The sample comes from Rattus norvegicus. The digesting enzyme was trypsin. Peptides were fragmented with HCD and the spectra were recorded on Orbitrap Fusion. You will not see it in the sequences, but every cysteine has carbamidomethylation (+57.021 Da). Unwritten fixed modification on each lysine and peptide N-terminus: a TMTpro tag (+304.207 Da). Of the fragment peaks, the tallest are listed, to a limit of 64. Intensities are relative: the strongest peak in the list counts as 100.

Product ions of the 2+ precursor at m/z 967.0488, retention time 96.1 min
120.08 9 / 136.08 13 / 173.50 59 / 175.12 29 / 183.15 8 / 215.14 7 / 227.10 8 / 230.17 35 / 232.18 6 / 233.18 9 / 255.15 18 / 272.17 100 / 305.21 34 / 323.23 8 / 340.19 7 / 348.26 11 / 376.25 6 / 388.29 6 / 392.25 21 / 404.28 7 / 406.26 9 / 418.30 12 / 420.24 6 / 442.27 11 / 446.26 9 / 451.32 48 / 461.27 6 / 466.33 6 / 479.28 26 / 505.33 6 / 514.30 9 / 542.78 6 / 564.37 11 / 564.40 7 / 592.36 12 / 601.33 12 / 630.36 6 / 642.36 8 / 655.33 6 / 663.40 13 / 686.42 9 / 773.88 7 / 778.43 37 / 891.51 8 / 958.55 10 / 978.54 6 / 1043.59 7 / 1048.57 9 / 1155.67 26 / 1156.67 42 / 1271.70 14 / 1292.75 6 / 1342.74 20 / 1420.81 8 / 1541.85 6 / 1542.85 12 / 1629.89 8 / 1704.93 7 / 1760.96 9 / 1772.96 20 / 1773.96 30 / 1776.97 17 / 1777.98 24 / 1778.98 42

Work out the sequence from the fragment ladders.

With a charge of 2+, the precursor at m/z 967.0488 amounts to 1932.083 Da as a neutral molecule.

Stepping through the y ions from the C-terminus, beginning from water plus a proton (19.018):
y1 175.12: +156.10 = R
y2 272.17: +97.05 = P
y4 514.30: +242.13 = a gap that fits E + L/I (order open)
y5 642.36: +128.06 = Q
y? 1155.67: +513.31 = a stretch that the mass alone does not identify
y? 1541.85: +386.18 = a stretch that the mass alone does not identify
From: last y ion; to: whole peptide (MH+); difference: 391.24 = S with the terminal +304.21

b series, reading in from the N-terminus, initial value a proton (1.007):
b1 392.25: +391.24 = S with the terminal +304.21
b2 479.28: +87.03 = S
b3 592.36: +113.08 = L/I
b4 663.40: +71.04 = A
b5 778.43: +115.03 = D
b6 891.51: +113.08 = L/I
b7 978.54: +87.03 = S

Between the cleavages of b 978.54 and y 642.36, by the precursor mass: 313.20 = a stretch that the mass alone does not identify

These singly charged ions give only part of the sequence: SSLADLS(313.20 Da)Q(242.13 Da)PR. Leu and Ile weigh the same, so both are written L.

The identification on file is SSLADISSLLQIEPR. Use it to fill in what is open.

SLL accounts for the 313.20 gap (calc. 313.200).
IE accounts for the 242.13 gap (calc. 242.127).
Total: 1932.085 Da calculated, 1932.083 Da from the precursor.

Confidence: 99%
Peak identities: y1 175.12 | y2-NH3 255.15 | y2 272.17 | cleaved tag 305.21 | int. IEP 340.19 | b1 392.25 | b2-H2O 461.27 | b2 479.28 | y4 514.30 | a3 564.37 | b3 592.36 | y5 642.36 | b4 663.40 | b5 778.43 | b6 891.51 | b7 978.54 | y10 1155.67 | y14 1541.85